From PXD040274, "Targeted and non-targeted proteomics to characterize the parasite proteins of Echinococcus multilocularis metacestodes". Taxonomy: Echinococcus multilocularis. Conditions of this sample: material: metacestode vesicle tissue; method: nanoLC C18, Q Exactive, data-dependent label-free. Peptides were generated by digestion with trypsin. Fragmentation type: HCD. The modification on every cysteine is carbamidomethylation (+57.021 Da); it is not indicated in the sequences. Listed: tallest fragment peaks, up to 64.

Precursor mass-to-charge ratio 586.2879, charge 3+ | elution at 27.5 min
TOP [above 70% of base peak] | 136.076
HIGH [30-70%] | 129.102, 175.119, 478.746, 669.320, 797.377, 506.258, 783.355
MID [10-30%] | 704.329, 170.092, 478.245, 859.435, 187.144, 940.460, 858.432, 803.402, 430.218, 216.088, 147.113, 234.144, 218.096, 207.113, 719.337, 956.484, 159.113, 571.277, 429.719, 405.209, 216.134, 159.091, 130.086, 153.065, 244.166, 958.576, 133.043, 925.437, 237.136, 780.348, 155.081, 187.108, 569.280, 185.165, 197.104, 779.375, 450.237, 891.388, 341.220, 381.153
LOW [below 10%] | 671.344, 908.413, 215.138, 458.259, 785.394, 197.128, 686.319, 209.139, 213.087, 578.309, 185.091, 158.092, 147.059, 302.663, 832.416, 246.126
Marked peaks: 133.043 immonium C(cam), 136.076 immonium Y, 158.092 y1-NH3, 175.119 y1, 216.134 b2, 405.209 y3, 458.259 b4, 506.258 y4, 669.320 y5, 719.337 b6, 779.375 y6-H2O, 780.348 y6-NH3, 783.355 b13-NH3++, 797.377 y6, 832.416 b7, 908.413 y7-NH3, 925.437 y7
Assignment: SKLETCLQQYTTER
Posterior probability: 99%
Molecular formula: C73H121N21O27S
Bonds covered: 9 of 13
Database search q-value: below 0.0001
Protein match: Heat shock 70 kDa protein 4 (EmuJ_000938600, A0A068YEG5)
Protein positions: 645-658
Order not fixed by the main ion series: S1-K2, L3-E4, T5-C6, T12-E13